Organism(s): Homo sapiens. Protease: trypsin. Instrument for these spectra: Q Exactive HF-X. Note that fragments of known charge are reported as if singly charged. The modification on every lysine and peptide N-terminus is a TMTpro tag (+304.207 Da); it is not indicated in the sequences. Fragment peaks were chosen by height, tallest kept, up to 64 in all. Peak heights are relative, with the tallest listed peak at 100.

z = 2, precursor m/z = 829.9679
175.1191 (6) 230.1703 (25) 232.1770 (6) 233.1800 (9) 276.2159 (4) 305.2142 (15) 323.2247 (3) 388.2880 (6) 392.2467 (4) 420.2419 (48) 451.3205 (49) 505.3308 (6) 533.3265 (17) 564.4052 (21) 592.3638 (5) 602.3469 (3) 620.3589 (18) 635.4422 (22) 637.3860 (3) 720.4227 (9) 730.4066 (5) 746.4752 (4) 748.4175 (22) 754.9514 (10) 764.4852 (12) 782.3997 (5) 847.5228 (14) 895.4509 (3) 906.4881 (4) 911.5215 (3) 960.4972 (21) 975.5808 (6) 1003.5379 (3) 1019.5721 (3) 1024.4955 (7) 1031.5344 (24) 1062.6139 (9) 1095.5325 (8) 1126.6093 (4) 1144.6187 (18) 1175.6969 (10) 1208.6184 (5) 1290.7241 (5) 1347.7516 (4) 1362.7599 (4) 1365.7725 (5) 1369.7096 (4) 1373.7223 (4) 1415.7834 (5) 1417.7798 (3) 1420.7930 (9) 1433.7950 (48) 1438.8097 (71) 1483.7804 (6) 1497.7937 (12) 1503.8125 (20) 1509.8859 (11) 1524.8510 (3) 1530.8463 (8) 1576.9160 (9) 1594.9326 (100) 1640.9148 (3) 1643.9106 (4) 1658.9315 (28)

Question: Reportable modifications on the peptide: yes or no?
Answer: Yes, oxidation on M5.

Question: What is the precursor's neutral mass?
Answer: The m/z less the proton mass (1.00728), all multiplied by 2, is 1657.921 Da.

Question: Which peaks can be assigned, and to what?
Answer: 305.2142 -> tag ion, 392.2467 -> a(1), 420.2419 -> b(1), 451.3205 -> y(1), 505.3308 -> a(2), 533.3265 -> b(2), 564.4052 -> y(2), 592.3638 -> a(3), 602.3469 -> b(3)-18, 620.3589 -> b(3), 635.4422 -> y(3), 720.4227 -> a(4), 730.4066 -> b(4)-18, 746.4752 -> y(4)-18, 748.4175 -> b(4), 764.4852 -> y(4), 847.5228 -> y(5)-64, 895.4509 -> b(5), 911.5215 -> y(5), 960.4972 -> b(6)-64, 975.5808 -> y(6)-64, 1024.4955 -> b(6), 1031.5344 -> b(7)-64, 1062.6139 -> y(7)-64, 1095.5325 -> b(7), 1126.6093 -> y(7), 1144.6187 -> b(8)-64, 1175.6969 -> y(8)-64, 1208.6184 -> b(8), 1658.9315 -> prec

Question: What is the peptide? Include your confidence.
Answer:
1) DLSQM[Oxidation]EALK (confidence 0.99)

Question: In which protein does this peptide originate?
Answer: Dysferlin (DYSF, O75923), residues 1049 to 1057.

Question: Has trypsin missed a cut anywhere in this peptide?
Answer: Missed sites: 0.

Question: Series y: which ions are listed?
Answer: y1, y2, y3, y4, y5 and y7.

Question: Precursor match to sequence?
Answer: With a calculated m/z of 829.9676, the error comes to +0.4 ppm.